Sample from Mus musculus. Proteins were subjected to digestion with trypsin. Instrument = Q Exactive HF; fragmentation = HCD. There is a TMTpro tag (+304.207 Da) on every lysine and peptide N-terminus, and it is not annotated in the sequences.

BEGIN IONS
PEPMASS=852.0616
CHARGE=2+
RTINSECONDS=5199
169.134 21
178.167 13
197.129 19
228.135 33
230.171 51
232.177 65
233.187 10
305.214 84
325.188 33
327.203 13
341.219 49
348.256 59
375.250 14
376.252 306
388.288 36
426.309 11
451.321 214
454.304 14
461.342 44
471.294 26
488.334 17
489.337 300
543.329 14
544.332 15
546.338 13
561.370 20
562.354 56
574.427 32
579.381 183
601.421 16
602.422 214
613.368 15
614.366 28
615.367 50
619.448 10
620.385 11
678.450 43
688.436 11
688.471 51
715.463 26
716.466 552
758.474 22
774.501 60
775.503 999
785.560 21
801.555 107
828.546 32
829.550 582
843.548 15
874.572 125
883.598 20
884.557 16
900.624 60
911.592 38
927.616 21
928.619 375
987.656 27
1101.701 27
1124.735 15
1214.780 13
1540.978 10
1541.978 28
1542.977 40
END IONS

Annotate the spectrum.
ion	m/z
y_1 +K	451.32
y_2 +Q	579.38
y_3 +V	678.45
y_4 +P	775.50
y_5 +V	874.57
y_6 +L	987.66
y_7 +N	1101.70
y_8 +L	1214.78
b_1 +A	376.25
b_2 +L	489.34
b_3 +L	602.42
b_4 +N	716.47
b_5 +L	829.55
b_6 +V	928.62
b_8 +PV	1124.74
y_2-18	561.37
y_2-17	562.35
y_4-17	758.47
b_6-17	911.59
a_1	348.26
a_2	461.34
a_3	574.43
a_4	688.47
a_5	801.56
a_6	900.62
prec-17^2	843.55
int(VP-28)	169.13
int(VP)	197.13
int(LN)	228.14
int(PVQ)	325.19
int(NLV)	327.20
int(LLN)	341.22
int(LLNL)	454.30
cleaved tag	305.21

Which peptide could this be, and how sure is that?
ALLNLVPVQK - almost certain

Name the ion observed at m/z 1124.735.
The ion at m/z 1124.735 is b_8, corresponding to the first 8 residues (ALLNLVPV), charge 1+.

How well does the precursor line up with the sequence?
theoretical_mz=852.0574; error=+4.9 ppm.